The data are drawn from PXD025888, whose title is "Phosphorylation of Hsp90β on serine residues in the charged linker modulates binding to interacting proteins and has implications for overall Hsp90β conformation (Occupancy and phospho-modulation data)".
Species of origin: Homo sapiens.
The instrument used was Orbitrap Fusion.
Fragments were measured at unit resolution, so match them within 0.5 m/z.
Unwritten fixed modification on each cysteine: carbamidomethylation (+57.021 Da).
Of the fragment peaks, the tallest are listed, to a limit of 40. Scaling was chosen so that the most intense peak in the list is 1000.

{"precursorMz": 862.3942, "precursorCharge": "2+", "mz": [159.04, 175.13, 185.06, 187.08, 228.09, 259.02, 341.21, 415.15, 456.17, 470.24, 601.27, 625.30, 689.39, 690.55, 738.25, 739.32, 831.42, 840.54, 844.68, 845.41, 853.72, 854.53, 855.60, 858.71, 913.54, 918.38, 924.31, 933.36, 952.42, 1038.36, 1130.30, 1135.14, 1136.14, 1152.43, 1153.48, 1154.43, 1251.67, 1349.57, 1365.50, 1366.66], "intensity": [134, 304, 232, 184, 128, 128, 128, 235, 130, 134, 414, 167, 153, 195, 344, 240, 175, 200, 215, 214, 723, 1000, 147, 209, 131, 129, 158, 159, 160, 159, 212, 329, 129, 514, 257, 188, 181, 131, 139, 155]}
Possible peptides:
#1 ADATNVNNWHWTER[Label:13C(6)15N(4)] [99%]
Chemical formula: C68[13C]6H104N20[15N]4O24; Calculated monoisotopic mass: 1722.7738 Da; Share of listed intensity explained: 41%; Backbone bonds with an ion: 10 of 13; Taxon: Homo sapiens; Precursor neutral mass: 1722.774 Da
Interpreted peaks: 853.72 precursor-H2O++; 1152.43 y8; 601.27 y4; 738.25 y5; 1153.48 y8 M+1; 415.15 y3; 185.06 y1; 187.08 b2; 1251.67 y9; 1038.36 y7; 924.31 y6; 1365.50 y10; 456.17 b5-NH3; 341.21 b4-H2O